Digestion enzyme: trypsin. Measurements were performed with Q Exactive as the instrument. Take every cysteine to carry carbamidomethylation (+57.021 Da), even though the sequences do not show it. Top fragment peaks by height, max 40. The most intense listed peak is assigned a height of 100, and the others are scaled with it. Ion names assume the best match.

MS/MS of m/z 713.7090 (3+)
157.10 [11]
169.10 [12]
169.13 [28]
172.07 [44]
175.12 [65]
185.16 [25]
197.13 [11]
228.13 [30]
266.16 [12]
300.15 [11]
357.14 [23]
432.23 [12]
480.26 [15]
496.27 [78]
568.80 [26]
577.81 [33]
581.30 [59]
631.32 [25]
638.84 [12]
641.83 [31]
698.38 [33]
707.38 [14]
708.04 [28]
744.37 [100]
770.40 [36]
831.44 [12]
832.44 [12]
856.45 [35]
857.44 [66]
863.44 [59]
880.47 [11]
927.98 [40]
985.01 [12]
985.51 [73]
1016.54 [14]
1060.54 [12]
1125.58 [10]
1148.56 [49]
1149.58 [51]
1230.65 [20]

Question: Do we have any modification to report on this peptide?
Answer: No modifications to list.

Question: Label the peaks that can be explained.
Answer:
| m/z | ion |
|---|---|
| 172.07 | b2+ |
| 175.12 | y1+ |
| 228.13 | int. NI |
| 266.16 | int. HK |
| 432.23 | b8++ |
| 480.26 | y4+ |
| 496.27 | b9++ |
| 568.80 | b10-H2O++ |
| 577.81 | b10++ |
| 581.30 | y5+ |
| 638.84 | y10++ |
| 641.83 | b11++ |
| 698.38 | b12++ |
| 744.37 | y6+ |
| 857.44 | y7+ |
| 863.44 | b8+ |
| 927.98 | y15++ |
| 985.51 | y8+ |
| 1148.56 | y9+ |

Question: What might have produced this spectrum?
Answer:
1) GNIGDRIHKYQLYTAFSR (confident)

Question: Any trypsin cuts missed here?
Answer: 2 in total, after R6 and K9.

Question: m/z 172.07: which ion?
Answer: The identity of the m/z 172.07 peak is b2+: the first 2 residues (GN), charge 1+.